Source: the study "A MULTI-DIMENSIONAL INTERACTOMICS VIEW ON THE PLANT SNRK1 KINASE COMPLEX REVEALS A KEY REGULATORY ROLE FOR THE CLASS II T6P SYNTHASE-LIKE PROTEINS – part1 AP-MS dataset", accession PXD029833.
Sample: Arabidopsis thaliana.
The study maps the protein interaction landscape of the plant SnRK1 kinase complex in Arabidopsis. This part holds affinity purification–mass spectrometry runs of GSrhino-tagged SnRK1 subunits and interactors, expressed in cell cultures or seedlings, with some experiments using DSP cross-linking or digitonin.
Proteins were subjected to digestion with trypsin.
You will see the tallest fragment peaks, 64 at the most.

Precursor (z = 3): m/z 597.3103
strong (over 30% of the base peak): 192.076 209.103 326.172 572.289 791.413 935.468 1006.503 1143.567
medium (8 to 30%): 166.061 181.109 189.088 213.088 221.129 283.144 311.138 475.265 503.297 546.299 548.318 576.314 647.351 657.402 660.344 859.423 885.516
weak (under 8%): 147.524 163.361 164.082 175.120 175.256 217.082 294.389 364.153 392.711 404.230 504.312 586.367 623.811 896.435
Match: AHPDLIHAFQNAAATGR, 99%
Mods: none
Calculated mass: 1788.9020 Da
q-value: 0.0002
Order not shown by the fragments: A1-H2, P3-I6, F9-Q10, A14-G16
Interpreted peaks: y(1) (175.120); y(4) (404.230); y(5) (475.265); y(6) (546.299); y(7) (660.344); y(9) (935.468); y(10) (1006.503); y(11) (1143.567); y(11)(2+) (572.289); y(15)(2+) (791.413); b(2) (209.103); b(6) (647.351); b(7)(2+) (392.711); a(2) (181.109); int. PD (213.088); int. PDL (326.172); int. PDLIH (576.314)